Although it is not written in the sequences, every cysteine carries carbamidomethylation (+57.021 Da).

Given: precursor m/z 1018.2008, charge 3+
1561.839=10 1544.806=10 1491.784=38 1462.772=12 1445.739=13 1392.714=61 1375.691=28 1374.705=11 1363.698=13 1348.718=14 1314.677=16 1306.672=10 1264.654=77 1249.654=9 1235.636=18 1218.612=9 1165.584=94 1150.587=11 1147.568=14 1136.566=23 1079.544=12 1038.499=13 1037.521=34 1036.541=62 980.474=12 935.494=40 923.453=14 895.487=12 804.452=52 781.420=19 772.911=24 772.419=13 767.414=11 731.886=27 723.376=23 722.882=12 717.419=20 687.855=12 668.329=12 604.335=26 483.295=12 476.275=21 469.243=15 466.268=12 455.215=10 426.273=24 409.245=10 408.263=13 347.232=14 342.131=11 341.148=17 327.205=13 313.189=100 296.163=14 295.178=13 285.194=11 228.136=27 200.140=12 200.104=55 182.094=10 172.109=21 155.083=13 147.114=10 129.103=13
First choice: QALLGPDAKPDELNVVQVETMSLQETVK
ID confidence: very high
Modifications: none
Calculated monoisotopic mass: 3051.5798 Da
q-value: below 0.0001
Precursor neutral mass: 3051.581 Da
Order not shown by the fragments: Q1-A2, P6-E12, T26-V27
Assigned peaks: {"y_1": 147.114, "y_3": 347.232, "y_4": 476.275, "y_5": 604.335, "y_6": 717.419, "y_7": 804.452, "y_8": 935.494, "y_9": 1036.541, "y_10": 1165.584, "y_11": 1264.654, "y_12": 1392.714, "y_13": 1491.784, "b_2": 200.104, "b_3": 313.189, "b_4": 426.273, "b_5": 483.295, "b_12": 1235.636, "b_13": 1348.718, "b_14": 1462.772, "b_14++": 731.886, "b_15": 1561.839, "b_15++": 781.420, "y_1-H2O": 129.103, "y_10-H2O": 1147.568, "y_12-H2O": 1374.705, "y_12-NH3": 1375.691, "y_12-H2O++": 687.855, "b_2-H2O": 182.094, "b_3-H2O": 295.178, "b_3-NH3": 296.163, "b_4-H2O": 408.263, "b_4-NH3": 409.245, "b_5-NH3": 466.268, "b_12-NH3": 1218.612, "b_14-NH3": 1445.739, "b_14-H2O++": 722.882, "b_14-NH3++": 723.376, "b_15-NH3": 1544.806, "b_15-H2O++": 772.419, "b_15-NH3++": 772.911, "a_2": 172.109, "a_3": 285.194, "GP internal": 155.083, "AK internal": 200.140, "LN internal": 228.136, "LNV internal": 327.205, "GPDA internal": 341.148, "PDE internal": 342.131, "PDEL internal": 455.215, "PDELNV internal": 668.329}

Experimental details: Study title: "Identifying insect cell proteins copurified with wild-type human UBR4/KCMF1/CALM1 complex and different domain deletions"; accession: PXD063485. Taxon: Trichoplusia ni. Digestion of the proteins employed trypsin. The instrument was Orbitrap Exploris 480, and the fragmentation method was HCD.